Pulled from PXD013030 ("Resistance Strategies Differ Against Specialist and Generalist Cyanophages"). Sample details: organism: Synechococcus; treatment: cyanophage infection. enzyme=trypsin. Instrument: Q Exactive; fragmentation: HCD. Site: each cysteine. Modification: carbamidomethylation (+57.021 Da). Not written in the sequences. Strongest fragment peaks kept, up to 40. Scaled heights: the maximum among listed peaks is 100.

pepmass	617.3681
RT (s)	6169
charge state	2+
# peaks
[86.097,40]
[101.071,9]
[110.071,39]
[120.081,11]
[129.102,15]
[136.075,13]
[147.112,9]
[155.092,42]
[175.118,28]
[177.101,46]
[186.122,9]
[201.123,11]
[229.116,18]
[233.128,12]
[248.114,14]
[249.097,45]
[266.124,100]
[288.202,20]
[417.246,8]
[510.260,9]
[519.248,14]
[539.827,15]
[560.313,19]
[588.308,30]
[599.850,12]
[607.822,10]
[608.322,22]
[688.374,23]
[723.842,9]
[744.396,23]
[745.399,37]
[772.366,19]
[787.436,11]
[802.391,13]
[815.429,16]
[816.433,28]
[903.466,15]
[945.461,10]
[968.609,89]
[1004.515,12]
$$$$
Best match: HQPTVVVLAAAK 0.60; else other 0.40
Matched peaks:
| m/z | ion |
|---|---|
| 86.097 | Imm-L/I |
| 101.071 | Imm-Q |
| 110.071 | Imm-H |
| 129.102 | y1-H2O+ |
| 147.112 | y1+ |
| 201.123 | y2-NH3+ |
| 248.114 | b2-H2O+ |
| 249.097 | b2-NH3+ |
| 266.124 | b2+ |
| 539.827 | y11-H2O++ |
| 744.396 | b7-NH3+ |
| 968.609 | y10+ |